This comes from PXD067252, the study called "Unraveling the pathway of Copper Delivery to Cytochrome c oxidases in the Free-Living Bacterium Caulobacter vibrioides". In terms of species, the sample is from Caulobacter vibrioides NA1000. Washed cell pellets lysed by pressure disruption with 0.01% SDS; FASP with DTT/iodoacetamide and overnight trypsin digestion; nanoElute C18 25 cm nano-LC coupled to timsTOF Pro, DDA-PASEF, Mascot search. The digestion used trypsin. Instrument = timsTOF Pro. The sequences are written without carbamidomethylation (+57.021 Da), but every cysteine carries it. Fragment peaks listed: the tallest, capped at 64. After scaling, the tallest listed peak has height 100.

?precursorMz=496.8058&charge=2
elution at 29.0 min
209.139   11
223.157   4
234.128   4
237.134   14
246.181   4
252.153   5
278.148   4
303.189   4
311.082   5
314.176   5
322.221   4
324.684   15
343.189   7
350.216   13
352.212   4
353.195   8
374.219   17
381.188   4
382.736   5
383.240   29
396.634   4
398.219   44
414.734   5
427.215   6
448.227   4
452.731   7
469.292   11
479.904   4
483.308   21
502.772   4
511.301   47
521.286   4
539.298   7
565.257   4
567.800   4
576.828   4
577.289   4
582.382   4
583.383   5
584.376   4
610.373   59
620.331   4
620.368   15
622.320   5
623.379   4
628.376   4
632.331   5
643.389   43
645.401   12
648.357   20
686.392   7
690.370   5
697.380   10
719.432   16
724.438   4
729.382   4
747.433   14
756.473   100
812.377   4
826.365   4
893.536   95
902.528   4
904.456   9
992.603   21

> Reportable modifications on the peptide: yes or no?
Nope.

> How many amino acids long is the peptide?
8 residues long.

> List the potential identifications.
VHLFLHVK
Probability: 0.99

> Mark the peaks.
209.139 a2, 237.134 b2, 246.181 y2, 322.221 a3, 350.216 b3, 374.219 b6(2+), 383.240 y3, 398.219 HLF internal, 511.301 HLFL internal, 610.373 b5, 643.389 y5, 719.432 a6, 747.433 b6, 756.473 y6, 893.536 y7, 992.603 prec

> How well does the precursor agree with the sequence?
The m/z calculates to 496.8056, so the error is +0.3 ppm.

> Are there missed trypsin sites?
It has none.

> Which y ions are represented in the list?
y2, y3, y5, y6 and y7.